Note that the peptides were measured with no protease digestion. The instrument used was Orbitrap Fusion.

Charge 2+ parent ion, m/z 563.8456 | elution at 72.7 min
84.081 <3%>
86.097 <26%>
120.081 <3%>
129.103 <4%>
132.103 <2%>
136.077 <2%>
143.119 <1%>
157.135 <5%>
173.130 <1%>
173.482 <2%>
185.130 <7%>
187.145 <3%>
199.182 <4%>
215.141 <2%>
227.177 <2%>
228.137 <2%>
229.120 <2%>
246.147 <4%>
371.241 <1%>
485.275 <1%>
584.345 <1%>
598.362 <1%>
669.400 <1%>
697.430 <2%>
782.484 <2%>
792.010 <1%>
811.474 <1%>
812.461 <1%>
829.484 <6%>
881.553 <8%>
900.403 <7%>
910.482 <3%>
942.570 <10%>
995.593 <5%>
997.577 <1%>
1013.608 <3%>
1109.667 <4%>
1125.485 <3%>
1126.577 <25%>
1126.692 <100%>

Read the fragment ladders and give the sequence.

For precursor m/z 563.8456 and charge 2+: neutral mass 1125.677 Da.

y fragments, read from the C-terminus, starting with one water and one proton (19.018):
y1 132.103: +113.085 = L/I
y2 246.147: +114.044 = N
y ion 829.484: +583.337 = an open gap
y ion 942.570: +113.086 = L/I
y ion 1013.608: +71.038 = A
Remaining mass between the last y ion and MH+: 113.08 = L/I

b series read N-terminus first; origin at a proton (1.007):
b2 185.130: +184.123 = a gap that may be A + L/I (this step gives no order)
b ion 669.400: +484.270 = an open gap
b ion 782.484: +113.084 = L/I
b ion 881.553: +99.069 = V
b ion 995.593: +114.040 = N
Taking water and the last b ion from MH+ leaves 113.08 = L/I

b 669.400 plus y 829.484 differs from the neutral mass plus two protons by 371.19 = an open gap

Putting the steps together: LAL<371.19>LVNL. This is not a full sequence. L is written for L/I.

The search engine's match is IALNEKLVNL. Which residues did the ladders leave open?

Gap 371.19 -> NEK (371.180)
Whole peptide: calculated 1125.676 Da, measured 1125.677.

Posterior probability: 99%
Ion assignments: 132.103 y(1) | 246.147 y(2) | 829.484 y(7) | 942.570 y(8) | 1013.608 y(9) | 185.130 b(2) | 669.400 b(6) | 782.484 b(7) | 881.553 b(8) | 995.593 b(9) | 228.137 y(2)-H2O | 229.120 y(2)-NH3 | 697.430 y(6)-H2O | 811.474 y(7)-H2O | 812.461 y(7)-NH3 | 157.135 a(2) | 1126.692 p | 485.275 internal-LNEK | 84.081 K-NH3 immonium | 86.097 L/I immonium